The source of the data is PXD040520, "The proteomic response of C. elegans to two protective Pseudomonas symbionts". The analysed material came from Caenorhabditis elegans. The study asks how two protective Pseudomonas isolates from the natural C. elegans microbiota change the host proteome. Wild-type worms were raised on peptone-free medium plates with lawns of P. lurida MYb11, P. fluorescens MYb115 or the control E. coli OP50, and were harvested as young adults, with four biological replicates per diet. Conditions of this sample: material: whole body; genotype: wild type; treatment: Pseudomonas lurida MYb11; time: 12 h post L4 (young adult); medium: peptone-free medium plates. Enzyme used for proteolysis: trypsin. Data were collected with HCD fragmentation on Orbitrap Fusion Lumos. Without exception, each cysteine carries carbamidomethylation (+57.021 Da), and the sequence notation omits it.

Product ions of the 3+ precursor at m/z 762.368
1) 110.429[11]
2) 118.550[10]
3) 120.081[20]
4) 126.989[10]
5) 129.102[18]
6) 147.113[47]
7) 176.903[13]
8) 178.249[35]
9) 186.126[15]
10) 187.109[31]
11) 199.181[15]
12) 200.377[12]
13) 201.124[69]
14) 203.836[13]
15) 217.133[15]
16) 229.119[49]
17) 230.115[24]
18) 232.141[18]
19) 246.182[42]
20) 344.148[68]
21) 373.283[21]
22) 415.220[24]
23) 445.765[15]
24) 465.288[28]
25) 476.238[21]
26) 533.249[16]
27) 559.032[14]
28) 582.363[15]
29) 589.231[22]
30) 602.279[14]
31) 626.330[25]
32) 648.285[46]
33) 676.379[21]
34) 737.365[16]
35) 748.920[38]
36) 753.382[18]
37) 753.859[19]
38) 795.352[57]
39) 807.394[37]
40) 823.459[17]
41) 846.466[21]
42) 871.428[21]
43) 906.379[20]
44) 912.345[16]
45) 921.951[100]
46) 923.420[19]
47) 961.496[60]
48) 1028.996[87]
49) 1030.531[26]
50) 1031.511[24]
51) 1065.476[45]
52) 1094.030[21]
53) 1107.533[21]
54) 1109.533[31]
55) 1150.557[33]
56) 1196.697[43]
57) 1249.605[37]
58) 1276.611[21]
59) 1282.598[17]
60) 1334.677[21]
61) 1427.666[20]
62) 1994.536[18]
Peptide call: unknown